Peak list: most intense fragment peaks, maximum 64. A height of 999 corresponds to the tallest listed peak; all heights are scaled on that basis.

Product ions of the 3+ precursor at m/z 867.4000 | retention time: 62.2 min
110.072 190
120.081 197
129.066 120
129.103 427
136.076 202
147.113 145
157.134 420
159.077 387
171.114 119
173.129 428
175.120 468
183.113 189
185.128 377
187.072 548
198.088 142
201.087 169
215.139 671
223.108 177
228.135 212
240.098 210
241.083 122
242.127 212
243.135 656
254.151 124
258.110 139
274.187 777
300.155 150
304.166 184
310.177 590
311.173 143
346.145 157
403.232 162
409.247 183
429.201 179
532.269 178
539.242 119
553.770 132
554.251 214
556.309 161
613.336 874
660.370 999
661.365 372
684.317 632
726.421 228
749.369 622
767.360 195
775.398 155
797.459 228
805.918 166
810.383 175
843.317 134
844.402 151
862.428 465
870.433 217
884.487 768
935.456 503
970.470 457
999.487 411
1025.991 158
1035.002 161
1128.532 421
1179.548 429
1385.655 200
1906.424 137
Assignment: EC[Carbamidomethyl]LEQ[Deamidated]AEEIIQQEHSDKEEVR
How sure: confident, 98%
Modifications: carbamidomethylation on C2 and deamidation on Q5; Formula: C106H170N30O44S; Calculated mass: 2599.1708 Da; Error: +2.8 ppm; Measured neutral mass: 2599.178 Da; Order not fixed by the main ion series: E1-E4, A6-E7, I10-Q12
Assignments: 110.072 -> imm H; 175.120 -> y1; 274.187 -> y2; 403.232 -> y3; 532.269 -> y4; 660.370 -> y5; 684.317 -> y11-17^2; 749.369 -> y12^2; 775.398 -> y6; 805.918 -> y13^2; 843.317 -> b7-18; 862.428 -> y7; 870.433 -> y14^2; 970.470 -> y16^2; 999.487 -> y8; 1025.991 -> y17-18^2; 1035.002 -> y17^2; 1128.532 -> y9

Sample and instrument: The origin of the sample is Homo sapiens. Note that fragmentation was by HCD.